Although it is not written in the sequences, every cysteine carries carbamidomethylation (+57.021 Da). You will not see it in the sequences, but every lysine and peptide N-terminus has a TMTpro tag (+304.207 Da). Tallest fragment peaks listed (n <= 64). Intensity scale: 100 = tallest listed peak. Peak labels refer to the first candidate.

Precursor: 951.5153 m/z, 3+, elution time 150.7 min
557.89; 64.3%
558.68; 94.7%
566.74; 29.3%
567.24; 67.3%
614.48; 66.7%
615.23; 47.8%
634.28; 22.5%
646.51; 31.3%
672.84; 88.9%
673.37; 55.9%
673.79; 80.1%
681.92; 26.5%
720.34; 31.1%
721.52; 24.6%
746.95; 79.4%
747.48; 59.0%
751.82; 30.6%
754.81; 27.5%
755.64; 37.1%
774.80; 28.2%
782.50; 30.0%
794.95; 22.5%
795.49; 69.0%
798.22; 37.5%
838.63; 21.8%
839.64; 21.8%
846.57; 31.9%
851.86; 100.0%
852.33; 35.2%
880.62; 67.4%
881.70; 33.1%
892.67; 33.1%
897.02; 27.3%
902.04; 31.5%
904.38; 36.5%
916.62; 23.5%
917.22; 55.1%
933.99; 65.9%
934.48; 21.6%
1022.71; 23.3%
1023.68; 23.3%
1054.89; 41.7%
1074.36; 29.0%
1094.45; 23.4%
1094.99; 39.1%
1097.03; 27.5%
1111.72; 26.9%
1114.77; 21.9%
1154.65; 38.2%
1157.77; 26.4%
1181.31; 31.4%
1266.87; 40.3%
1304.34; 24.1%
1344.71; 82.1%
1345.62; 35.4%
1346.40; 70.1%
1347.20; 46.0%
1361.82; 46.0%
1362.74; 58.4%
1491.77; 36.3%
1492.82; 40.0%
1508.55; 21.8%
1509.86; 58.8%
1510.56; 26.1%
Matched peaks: 720.34: y_6 | 747.48: b_4 | 754.81: y_13++ | 794.95: b_12++ | 846.57: b_5 | 904.38: y_16++ | 1094.45: y_9 | 1114.77: b_8-H2O | 1344.71: b_10 | 1345.62: b_10 isotope | 1361.82: y_12 | 1491.77: b_11 | 1492.82: b_11 isotope
Suggested sequence: VDEVVAQSLVFPAVTLCNLNGFR (90%)
PTMs: only the fixed ones
Bonds covered: 8 of 22
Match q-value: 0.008
Protein: Acid-sensing ion channel 2 (Asic2, Q925H0)
Stretches of unproven order: V1-V4, A6-Q7, S8-V10, A13-V14, T15-C17, N18-R23

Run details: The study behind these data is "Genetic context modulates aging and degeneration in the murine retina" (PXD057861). Source species: Mus musculus. Recorded for this sample: material: retina; mixed conditions: nine mouse strains at 4, 12 and 18 months, both sexes, plus pooled carrier channel. The proteins had been digested by trypsin. Fragmentation: CID; instrument: Orbitrap Eclipse. MS2 resolution: low (0.5 m/z tolerance).